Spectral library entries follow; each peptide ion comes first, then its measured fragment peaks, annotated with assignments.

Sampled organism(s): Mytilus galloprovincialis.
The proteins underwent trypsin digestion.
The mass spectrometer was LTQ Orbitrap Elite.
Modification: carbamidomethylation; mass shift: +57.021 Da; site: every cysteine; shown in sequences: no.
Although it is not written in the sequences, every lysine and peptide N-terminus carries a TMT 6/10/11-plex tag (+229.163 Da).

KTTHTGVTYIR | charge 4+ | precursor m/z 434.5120
102.05 12
110.07 100 immonium H
136.08 13 immonium Y
158.09 5 y1-NH3
175.12 17 y1
230.17 64 whole tag
237.12 10
249.16 6
253.24 56
255.25 5
257.25 82
261.27 97
265.12 8
271.18 14 y2-NH3
288.20 10 y2
343.25 10
376.27 75
430.30 8
444.30 8
451.27 15 y3
501.32 15
513.33 40
517.52 12
544.36 28
552.31 55 y4
560.36 9
584.37 10
587.43 5 b1
588.35 36
651.38 17 y5
689.40 20
708.40 43 y6
712.45 26
717.40 56
760.44 6
788.43 17
809.45 17 y7
984.60 5
985.61 6
1602.15 5
Confidence: 0.99

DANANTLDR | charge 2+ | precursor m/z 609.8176
110.07 5
116.07 5
158.09 9 y1-NH3
175.12 40 y1
186.15 5
187.14 5
188.16 7
230.17 39 whole tag
251.25 100
253.24 89
253.25 7
257.26 71
259.27 80
273.12 7 y2-NH3
313.19 11
345.20 11 b1
355.07 5
376.28 10
505.32 10
530.28 16 b3
601.32 15 b4
701.44 12
715.36 17 b5
803.40 6 y7
816.41 9 b6
864.63 4
874.43 30 y8
989.46 8
1020.48 5
1024.88 7
1052.15 5
1060.50 11
1060.58 6
1061.49 24
1061.60 16
1062.58 19
1063.50 31
1064.59 6
1152.67 5
1191.82 5
Confidence: 0.99

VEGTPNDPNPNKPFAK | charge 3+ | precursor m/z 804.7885
230.17 65 whole tag
253.24 61
257.26 68
261.27 100
327.13 9 internal PND
329.24 8 b1
376.28 14 y1
429.09 6
458.28 10 b2
515.30 7 b3
588.36 9 a4
616.35 25 b4
691.43 60 y4
746.59 6
780.46 11 internal PNPNK
856.72 6
895.28 6
900.25 6
902.37 6
924.45 8 b7-H2O
942.47 62 b7
975.11 9
1004.61 6
1120.18 7
1127.62 10
1153.57 8 b9
1173.69 7
1210.14 6
1259.79 16 y7
1284.29 8
1385.78 7
1390.87 7
1393.23 7
1449.73 8
1450.73 37
1453.73 15
1496.11 7
1517.03 8
1556.15 8
1590.33 8
Confidence: 0.99